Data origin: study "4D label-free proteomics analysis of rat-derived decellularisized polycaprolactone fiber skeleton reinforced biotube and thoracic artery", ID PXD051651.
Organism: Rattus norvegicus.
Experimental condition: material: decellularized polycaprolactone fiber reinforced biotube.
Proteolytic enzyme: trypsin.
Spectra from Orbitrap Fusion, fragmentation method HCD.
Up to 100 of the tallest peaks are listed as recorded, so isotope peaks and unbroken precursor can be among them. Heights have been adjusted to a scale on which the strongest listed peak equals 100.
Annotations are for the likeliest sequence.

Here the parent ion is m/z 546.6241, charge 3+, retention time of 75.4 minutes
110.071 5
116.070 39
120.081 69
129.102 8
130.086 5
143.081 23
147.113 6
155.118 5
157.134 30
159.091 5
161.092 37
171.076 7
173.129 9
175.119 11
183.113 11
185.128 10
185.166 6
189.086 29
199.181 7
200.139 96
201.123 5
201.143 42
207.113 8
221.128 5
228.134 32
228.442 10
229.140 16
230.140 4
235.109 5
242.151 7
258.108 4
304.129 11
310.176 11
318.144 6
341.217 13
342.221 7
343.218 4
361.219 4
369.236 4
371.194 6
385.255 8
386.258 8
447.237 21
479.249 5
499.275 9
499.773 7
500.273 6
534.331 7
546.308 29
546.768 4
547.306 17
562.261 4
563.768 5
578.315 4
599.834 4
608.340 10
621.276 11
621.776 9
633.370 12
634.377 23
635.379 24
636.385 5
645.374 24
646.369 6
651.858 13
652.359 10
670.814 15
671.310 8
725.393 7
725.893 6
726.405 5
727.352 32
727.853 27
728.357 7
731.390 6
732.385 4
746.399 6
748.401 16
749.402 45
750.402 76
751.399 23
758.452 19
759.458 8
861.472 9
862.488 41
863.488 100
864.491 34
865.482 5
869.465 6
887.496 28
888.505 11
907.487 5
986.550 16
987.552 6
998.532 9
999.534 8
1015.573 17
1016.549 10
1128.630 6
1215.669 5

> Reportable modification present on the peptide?
No, none.

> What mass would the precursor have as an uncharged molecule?
1636.850 Da. Working: subtract the proton mass 1.00728 from the m/z, then multiply by 3.

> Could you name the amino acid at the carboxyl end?
K (lysine).

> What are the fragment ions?
147.113 (y1 +K); 310.176 (y2 +Y); 447.237 (y3 +H); 645.374 (y5 +VV); 758.452 (y6 +L); 887.496 (y7 +E); 1015.573 (y8 +Q); 1128.630 (y9 +L); 1215.669 (y10 +S); 608.340 (y10++); 651.858 (y11++ +S); 725.393 (y12++ +F); 189.086 (b2 +ST); 129.102 (y1-H2O); 130.086 (y1-NH3); 998.532 (y8-NH3); 499.275 (y8-H2O++); 599.834 (y10-NH3++); 171.076 (b2-H2O); 318.144 (b3-H2O); 161.092 (a2); 371.194 (internal-LQE); 110.071 (imm. H); 120.081 (imm. F); 499.773 (y8-H2O++ M+1); 500.273 (y8-H2O++ M+2); 652.359 (y11++ M+1); 725.893 (y12++ M+1); 759.458 (y6 M+1); 888.505 (y7 M+1); 999.534 (y8-NH3 M+1)

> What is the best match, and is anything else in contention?
STFSSLQELVVHYK [firm]

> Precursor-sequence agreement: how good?
Error in ppm: +2.7 (calculated m/z 546.6226).

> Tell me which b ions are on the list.
b2.